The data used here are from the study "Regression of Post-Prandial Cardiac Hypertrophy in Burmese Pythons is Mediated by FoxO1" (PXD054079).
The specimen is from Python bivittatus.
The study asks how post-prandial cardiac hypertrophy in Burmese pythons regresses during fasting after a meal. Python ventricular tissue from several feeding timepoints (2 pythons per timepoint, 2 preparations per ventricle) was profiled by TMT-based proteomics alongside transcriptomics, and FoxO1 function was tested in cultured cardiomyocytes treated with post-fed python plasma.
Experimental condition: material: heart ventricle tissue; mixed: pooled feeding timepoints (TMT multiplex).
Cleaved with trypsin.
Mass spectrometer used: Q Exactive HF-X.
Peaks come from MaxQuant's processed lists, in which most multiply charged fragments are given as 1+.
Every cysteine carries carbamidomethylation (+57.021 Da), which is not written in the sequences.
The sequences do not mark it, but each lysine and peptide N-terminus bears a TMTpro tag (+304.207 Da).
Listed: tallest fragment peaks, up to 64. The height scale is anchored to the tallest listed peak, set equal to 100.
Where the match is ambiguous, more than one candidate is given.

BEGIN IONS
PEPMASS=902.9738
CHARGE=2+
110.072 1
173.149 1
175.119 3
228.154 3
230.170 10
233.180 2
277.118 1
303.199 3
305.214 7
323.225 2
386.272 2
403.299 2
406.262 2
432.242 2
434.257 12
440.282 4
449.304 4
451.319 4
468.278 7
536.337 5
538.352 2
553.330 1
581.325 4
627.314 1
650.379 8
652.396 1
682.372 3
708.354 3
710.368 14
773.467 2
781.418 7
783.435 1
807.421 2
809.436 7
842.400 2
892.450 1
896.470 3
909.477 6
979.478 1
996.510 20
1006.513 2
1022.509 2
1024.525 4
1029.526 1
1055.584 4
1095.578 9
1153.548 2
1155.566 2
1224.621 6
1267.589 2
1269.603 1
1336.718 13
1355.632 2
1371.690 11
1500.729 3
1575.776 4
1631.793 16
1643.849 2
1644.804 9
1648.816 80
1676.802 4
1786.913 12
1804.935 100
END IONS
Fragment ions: none
Likeliest peptide: none found